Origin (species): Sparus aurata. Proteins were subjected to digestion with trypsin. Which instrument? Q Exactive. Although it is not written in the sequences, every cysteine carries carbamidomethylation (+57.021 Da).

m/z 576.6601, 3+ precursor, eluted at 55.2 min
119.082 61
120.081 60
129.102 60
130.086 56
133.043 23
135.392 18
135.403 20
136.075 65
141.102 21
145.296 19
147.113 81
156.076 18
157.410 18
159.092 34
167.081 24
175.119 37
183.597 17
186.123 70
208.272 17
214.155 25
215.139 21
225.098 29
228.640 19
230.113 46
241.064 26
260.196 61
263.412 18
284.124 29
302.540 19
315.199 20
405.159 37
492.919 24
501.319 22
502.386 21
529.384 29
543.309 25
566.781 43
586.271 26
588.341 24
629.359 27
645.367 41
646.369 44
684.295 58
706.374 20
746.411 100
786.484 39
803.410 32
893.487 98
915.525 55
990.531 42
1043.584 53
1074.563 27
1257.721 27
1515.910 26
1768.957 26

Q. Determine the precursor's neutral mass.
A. 1726.958 Da, obtained as 3 × (m/z − 1.00728).

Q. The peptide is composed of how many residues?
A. The peptide has 14 residues.

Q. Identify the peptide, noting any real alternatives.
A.
#1 TQQITLQEQEIIRK [confident, 99%]

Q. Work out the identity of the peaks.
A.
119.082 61 ?
120.081 60 ?
129.102 60 y1-H2O
130.086 56 y1-NH3
133.043 23 ?
135.392 18 ?
135.403 20 ?
136.075 65 ?
141.102 21 ?
145.296 19 ?
147.113 81 y1
156.076 18 ?
157.410 18 ?
159.092 34 ?
167.081 24 ?
175.119 37 ?
183.597 17 ?
186.123 70 ?
208.272 17 ?
214.155 25 ?
215.139 21 ?
225.098 29 ?
228.640 19 ?
230.113 46 b2
241.064 26 ?
260.196 61 ?
263.412 18 ?
284.124 29 ?
302.540 19 ?
315.199 20 ?
405.159 37 ?
492.919 24 ?
501.319 22 ?
502.386 21 ?
529.384 29 y4
543.309 25 ?
566.781 43 ?
586.271 26 ?
588.341 24 ?
629.359 27 y10++
645.367 41 ?
646.369 44 ?
684.295 58 ?
706.374 20 ?
746.411 100 ?
786.484 39 y6
803.410 32 ?
893.487 98 ?
915.525 55 y7
990.531 42 ?
1043.584 53 y8
1074.563 27 ?
1257.721 27 y10
1515.910 26 ?
1768.957 26 ?

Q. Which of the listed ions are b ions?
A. b2.

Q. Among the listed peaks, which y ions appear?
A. y1, y4, y6, y7, y8 and y10.

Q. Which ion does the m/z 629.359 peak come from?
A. The peak at m/z 629.359 is y10++: the last 10 residues (TLQEQEIIRK), charge 2+.